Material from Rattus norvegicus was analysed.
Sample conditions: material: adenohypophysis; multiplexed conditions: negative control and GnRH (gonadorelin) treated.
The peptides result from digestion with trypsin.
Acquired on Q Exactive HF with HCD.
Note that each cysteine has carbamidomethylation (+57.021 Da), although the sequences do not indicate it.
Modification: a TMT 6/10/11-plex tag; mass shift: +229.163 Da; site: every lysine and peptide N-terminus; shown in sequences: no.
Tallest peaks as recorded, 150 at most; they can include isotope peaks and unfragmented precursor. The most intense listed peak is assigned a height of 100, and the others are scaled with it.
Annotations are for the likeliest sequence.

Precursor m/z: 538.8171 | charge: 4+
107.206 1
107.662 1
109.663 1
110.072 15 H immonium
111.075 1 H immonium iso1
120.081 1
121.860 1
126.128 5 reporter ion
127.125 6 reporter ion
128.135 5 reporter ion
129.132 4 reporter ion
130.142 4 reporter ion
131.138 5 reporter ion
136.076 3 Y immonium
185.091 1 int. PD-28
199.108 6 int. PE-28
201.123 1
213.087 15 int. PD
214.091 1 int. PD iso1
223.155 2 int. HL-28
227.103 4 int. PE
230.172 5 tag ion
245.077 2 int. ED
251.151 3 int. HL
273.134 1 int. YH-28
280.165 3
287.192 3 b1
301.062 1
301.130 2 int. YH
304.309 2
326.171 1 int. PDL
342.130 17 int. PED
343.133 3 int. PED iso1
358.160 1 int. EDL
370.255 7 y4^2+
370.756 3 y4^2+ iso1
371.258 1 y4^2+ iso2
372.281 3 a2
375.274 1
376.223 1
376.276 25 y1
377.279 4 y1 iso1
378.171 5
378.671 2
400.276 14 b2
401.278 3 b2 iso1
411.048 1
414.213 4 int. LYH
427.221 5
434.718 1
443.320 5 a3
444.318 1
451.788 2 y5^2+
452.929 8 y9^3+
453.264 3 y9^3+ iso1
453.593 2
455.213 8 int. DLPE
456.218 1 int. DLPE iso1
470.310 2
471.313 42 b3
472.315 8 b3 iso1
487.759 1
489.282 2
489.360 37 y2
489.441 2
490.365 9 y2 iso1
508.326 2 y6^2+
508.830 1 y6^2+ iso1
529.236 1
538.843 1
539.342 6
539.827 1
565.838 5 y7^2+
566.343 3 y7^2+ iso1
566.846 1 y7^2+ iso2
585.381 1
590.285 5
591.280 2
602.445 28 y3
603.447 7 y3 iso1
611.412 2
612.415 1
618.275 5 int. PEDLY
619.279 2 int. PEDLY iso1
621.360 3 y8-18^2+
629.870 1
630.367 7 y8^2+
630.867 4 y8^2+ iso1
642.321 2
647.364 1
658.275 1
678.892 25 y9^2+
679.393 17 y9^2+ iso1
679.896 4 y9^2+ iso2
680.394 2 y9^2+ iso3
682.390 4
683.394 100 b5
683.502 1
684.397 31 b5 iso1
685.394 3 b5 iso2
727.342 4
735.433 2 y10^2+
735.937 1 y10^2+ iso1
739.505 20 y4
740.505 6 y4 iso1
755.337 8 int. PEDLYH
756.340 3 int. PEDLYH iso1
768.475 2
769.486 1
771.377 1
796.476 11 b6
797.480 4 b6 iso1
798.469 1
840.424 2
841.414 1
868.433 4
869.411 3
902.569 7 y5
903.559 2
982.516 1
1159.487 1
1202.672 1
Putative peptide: GLAPDLPEDLYHLIK
Assignment confidence: 99%
Alternative assignments: none close
Calculated mass: 2151.2345 Da
Mass error: +2.2 ppm
Explained intensity: 87%
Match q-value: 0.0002